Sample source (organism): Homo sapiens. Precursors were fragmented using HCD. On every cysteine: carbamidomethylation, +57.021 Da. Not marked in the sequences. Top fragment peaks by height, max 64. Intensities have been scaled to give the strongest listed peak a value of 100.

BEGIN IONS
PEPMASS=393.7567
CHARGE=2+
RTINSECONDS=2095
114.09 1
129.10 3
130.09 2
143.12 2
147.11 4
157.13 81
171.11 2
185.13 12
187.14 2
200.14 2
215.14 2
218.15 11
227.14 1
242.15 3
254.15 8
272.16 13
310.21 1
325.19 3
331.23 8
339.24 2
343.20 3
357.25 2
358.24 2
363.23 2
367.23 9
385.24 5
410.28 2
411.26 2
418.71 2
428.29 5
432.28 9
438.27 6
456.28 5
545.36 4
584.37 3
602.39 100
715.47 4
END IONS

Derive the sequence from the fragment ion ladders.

With m/z 393.7567 and charge 2+, the precursor has a neutral mass of 785.499 Da.

Beginning at water plus a proton (19.018), read the y ions from the C-terminus:
y1 147.11: +128.09 = K
y2 218.15: +71.04 = A
y3 331.23: +113.08 = L/I
y4 432.28: +101.05 = T
y5 545.36: +113.08 = L/I
y6 602.39: +57.03 = G
y7 715.47: +113.08 = L/I
Last y ion to MH+: 71.04 = A

The b series is read from the N-terminus and starts from a proton (1.007):
b2 185.13: +184.12 = a gap that fits A + L/I (order open)
b3 242.15: +57.02 = G
b5 456.28: +214.13 = a gap that fits L/I + T (order open)
From the final b ion to the full peptide (MH+, water subtracted): 312.22 = a gap consistent with R + R

Match = AIGLTLAK, mass (calc.) = 785.501 Da. Caveat: nothing in these steps tells L from I.

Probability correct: 0.99
Peak identities:
129.10: y1-H2O
130.09: y1-NH3
143.12: int. IG-CO
147.11: y1
157.13: a2
171.11: int. IG
185.13: b2
187.14: int. LT-CO
200.14: y2-H2O
215.14: int. LT
218.15: y2
242.15: b3
254.15: int. GLT-H2O
272.16: int. GLT
331.23: y3
358.24: y7++
385.24: prec-NH3++
428.29: a5
432.28: y4
438.27: b5-H2O
456.28: b5
545.36: y5
584.37: y6-H2O
602.39: y6
715.47: y7